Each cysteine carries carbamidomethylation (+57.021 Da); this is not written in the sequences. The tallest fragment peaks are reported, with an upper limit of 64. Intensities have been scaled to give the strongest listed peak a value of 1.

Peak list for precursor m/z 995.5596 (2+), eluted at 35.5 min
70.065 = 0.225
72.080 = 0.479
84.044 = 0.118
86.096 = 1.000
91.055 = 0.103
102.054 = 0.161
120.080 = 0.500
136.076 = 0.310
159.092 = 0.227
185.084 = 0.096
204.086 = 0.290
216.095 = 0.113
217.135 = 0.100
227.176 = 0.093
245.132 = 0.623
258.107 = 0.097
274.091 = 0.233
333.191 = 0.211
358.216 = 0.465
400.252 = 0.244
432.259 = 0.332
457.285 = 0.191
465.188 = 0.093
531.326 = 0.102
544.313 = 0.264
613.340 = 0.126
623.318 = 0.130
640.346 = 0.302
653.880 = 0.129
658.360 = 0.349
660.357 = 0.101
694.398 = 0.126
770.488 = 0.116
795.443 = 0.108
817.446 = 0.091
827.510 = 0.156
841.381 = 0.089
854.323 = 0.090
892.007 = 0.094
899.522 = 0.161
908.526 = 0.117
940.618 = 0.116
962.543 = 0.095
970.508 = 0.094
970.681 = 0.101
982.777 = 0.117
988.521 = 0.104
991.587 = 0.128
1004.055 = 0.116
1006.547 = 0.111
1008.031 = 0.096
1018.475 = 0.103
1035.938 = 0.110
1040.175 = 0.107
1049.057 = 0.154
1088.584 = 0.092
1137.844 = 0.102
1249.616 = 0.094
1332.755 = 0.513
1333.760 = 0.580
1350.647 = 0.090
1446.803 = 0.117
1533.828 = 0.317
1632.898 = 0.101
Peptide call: MLIVSNPVDILTYVVWK, probability 99%
Formula: C95H152N20O24S; Calculated mass: 1989.1009 Da; Precursor error: +1.9 ppm; Intensity explained: 58%; Cleavages seen: 11 of 16; Protein: L-lactate dehydrogenase (LDHC, A0A5F5PIH4); Protein positions: 133-149; Observed mass: 1989.105 Da; Residues whose order the peaks leave open: M1-L2, P7-I10, W16-K17
Peaks accounted for:
- 86.096: imm L/I
- 245.132: b2
- 1333.760: y11 M+1
- 1332.755: y11
- 72.080: imm V
- 358.216: b3
- 658.360: b6
- 432.259: y3
- 1533.828: y13
- 136.076: imm Y
- 640.346: b6-H2O
- 544.313: b5
- 159.092: imm W
- 70.065: imm P
- 333.191: y2
- 457.285: b4
- 694.398: y5
- 908.526: y7
- 1446.803: y12
- 795.443: y6
- 531.326: y4
- 1632.898: y14
- 217.135: a2
- 227.176: internal LI

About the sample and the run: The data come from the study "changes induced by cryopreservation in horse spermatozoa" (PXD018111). Derived from Equus caballus. Experimental condition: material: spermatozoa; method: UHPLC-Q-TOF MS/MS, positive mode. Proteolytic enzyme: trypsin. The fragments were produced by CID.